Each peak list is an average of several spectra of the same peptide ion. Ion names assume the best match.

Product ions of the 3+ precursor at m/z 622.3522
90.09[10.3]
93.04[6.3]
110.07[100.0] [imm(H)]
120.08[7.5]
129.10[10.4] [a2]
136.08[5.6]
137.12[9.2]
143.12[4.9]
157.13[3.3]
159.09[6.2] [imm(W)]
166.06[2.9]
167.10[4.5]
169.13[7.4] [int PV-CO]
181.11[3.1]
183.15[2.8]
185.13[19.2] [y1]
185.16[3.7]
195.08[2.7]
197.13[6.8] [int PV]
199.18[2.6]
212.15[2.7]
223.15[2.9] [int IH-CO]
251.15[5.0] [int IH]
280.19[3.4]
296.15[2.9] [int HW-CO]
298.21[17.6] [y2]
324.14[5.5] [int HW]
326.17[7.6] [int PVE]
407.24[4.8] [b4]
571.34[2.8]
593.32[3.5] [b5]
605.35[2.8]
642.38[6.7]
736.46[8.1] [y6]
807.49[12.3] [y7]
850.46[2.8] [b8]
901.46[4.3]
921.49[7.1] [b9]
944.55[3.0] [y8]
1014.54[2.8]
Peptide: GVIHWVSAAHALPVEIR[Label:13C(6)15N(4)] (confident)
Cleavages seen: 8 of 16

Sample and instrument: Material from Escherichia coli was analysed. How were the ions fragmented? By HCD.